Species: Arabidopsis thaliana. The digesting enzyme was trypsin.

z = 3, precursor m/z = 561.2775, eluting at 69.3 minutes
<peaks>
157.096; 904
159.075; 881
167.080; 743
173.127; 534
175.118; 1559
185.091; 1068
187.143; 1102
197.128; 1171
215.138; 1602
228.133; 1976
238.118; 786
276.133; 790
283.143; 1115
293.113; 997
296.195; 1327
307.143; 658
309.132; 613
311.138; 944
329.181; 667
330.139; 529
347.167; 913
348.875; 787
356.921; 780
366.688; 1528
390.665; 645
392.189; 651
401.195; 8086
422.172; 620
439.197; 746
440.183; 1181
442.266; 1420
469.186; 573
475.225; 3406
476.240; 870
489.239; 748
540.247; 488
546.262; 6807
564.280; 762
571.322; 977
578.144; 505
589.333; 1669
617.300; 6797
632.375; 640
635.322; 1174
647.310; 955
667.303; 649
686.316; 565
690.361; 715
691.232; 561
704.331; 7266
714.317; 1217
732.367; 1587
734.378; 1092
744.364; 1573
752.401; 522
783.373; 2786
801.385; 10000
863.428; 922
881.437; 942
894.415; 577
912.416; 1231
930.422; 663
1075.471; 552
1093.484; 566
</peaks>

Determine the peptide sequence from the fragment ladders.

The precursor, m/z 561.2775 with charge state 3+, has neutral mass 1680.811 Da.

With water plus a proton (19.018) as the starting point, the y ladder from the C-terminus reads:
y1 175.118: +156.100 = R
y2 347.167: +172.049 = D(+57.02)
y3 475.225: +128.058 = Q
y4 546.262: +71.037 = A
y5 617.300: +71.038 = A
y6 704.331: +87.031 = S
y7 801.385: +97.054 = P
y8 930.422: +129.037 = E
y9 1093.484: +163.062 = Y
From the last y ion to the whole peptide (MH+): 588.33 = residues not identified by this step

Series: b; read from: N-terminus; start: a proton (1.007):
b2 215.138: +214.131 = a gap (could be L/I + T, in either order)
b4 442.266: +227.128 = a gap (could be A + R, or L/I + N, or Q + V, in either order)
b5 589.333: +147.067 = F
b6 752.401: +163.068 = Y
b7 881.437: +129.036 = E

These singly charged ions give only part of the sequence: <gap 214.131><gap 227.128>FYEPSAAQD[Carbamidomethyl]R.

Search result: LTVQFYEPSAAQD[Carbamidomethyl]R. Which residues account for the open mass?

Gap 214.131 -> LT (214.132)
Gap 227.128 -> VQ (227.127)
The whole peptide comes to 1680.811 Da, against 1680.811 measured.

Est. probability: 90%
Peak identities: internal PS-CO = 157.096, internal SA = 159.075, internal PS-H2O = 167.080, y1+ = 175.118, internal PS = 185.091, a2+ = 187.143, b2-H2O+ = 197.128, b2+ = 215.138, internal VQ = 228.133, y3++ = 238.118, internal QF = 276.133, internal FY-CO = 283.143, internal YE = 293.113, b3-H2O+ = 296.195, internal FY = 311.138, internal TVQ = 329.181, y2-NH3+ = 330.139, y2+ = 347.167, y7-H2O++ = 392.189, y7++ = 401.195, internal FYE-H2O = 422.172, internal QFY = 439.197, internal FYE = 440.183, b4+ = 442.266, y3+ = 475.225, y4+ = 546.262, b5-H2O+ = 571.322, b5+ = 589.333, y5+ = 617.300, y6-H2O+ = 686.316, y6+ = 704.331, b6-H2O+ = 734.378, b6+ = 752.401, y7-H2O+ = 783.373, y7+ = 801.385, b7-H2O+ = 863.428, b7+ = 881.437, y8-H2O+ = 912.416, y8+ = 930.422, y9-H2O+ = 1075.471, y9+ = 1093.484